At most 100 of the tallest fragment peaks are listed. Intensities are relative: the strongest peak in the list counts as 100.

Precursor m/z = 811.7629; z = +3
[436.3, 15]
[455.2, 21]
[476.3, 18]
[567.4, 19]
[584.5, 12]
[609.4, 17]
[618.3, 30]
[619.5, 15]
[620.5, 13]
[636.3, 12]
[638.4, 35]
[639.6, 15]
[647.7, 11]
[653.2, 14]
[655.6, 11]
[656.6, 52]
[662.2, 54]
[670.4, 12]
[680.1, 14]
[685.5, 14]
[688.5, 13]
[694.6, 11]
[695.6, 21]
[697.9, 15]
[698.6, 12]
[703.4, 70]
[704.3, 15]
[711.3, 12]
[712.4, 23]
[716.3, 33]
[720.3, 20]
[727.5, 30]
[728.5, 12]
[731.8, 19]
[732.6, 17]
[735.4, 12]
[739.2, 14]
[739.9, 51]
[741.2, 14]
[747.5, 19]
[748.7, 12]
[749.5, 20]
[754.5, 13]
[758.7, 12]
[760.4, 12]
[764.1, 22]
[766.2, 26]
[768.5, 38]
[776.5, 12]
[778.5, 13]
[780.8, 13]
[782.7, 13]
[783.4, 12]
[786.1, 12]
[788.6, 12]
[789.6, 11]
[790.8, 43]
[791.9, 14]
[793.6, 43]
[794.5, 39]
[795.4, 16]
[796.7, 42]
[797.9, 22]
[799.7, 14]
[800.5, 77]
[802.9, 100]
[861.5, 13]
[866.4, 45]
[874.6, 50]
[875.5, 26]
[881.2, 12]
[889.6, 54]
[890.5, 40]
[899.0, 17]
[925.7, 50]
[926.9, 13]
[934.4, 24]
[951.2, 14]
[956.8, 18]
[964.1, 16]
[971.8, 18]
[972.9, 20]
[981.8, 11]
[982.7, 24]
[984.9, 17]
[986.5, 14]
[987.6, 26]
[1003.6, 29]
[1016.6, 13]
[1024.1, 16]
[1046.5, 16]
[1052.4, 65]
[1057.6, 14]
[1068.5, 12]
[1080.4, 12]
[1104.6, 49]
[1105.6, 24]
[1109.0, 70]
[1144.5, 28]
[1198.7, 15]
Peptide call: LSGPVLAGIYSGTITNWDDAAIAK, probability 90%
Formula: C110H173N27O35 | Error: +3.3 ppm | Measured neutral mass: 2432.267 Da | Order taken from the database: L1-L6, G8-S11, G12-I14, D18-A20, A23-K24
Matched peaks:
b5-H2O	436.3
b6	567.4
b7	638.4
b7 isotope	639.6
b14-H2O^2+	656.6
y13^2+	688.5
y7	703.4
y7 isotope	704.3
b15^2+	716.3
b17^2+	866.4
y8	889.6
y9-NH3	986.5
y9	1003.6
b20^2+	1016.6
b21^2+	1052.4
y10	1104.6
y10 isotope	1105.6
b22^2+	1109.0

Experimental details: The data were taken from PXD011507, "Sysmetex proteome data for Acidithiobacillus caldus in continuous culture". The sample analysed here came from Acidithiobacillus caldus. Sample details: strain: DSM 8584; genome: GCF_000175575.2; setting: axenic continuous culture, 38 °C; medium: Mackintosh basal salt medium with 5 mM potassium tetrathionate, pH 2.0. Protease: trypsin. Fragmentation was carried out by CID, with LTQ Orbitrap Elite as the instrument. Fragment m/z values are accurate only to about 0.5.